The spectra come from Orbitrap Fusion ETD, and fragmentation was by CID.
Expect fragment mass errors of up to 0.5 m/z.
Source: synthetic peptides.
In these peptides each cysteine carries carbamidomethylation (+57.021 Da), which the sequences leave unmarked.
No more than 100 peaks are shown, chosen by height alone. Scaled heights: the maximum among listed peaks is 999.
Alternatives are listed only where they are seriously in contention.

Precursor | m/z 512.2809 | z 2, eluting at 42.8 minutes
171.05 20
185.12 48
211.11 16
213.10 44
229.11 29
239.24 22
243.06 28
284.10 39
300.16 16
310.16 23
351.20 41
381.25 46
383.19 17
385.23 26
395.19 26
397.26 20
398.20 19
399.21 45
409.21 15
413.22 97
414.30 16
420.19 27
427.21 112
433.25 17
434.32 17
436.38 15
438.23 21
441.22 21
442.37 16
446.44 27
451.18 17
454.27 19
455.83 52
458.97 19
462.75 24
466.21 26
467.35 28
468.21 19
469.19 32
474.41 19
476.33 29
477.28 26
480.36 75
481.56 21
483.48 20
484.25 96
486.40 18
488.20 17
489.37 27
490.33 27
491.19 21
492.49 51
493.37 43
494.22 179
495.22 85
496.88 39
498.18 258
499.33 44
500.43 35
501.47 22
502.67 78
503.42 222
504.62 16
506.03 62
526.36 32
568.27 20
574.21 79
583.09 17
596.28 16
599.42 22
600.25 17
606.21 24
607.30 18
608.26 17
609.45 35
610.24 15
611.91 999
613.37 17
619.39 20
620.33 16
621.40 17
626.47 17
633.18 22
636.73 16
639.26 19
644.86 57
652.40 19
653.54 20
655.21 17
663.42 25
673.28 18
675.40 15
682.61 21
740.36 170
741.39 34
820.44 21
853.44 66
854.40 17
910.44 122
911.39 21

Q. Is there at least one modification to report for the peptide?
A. Yes. Present: oxidation on M7.

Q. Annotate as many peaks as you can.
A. y3 +M[+15.9949]GK (351.20); y4 +F (498.18); y6 +EL (740.36); y7 +L (853.44); y7^2+ (427.21); y8 +G (910.44); b2 +IG (171.05); b3 +L (284.10); b4 +E (413.22); b5 +L (526.36); b7 +FM[+15.9949] (820.44); b4-H2O (395.19); a4 (385.23); p-H2O^2+ (503.42); b4 iso1 (414.30); y4 iso1 (499.33); y6 iso1 (741.39); y7 iso1 (854.40); y8 iso1 (911.39)

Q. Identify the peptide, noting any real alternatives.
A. IGLELFM[+15.9949]GK
Estimated confidence: 99%

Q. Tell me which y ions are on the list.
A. y3, y4, y6, y7 and y8.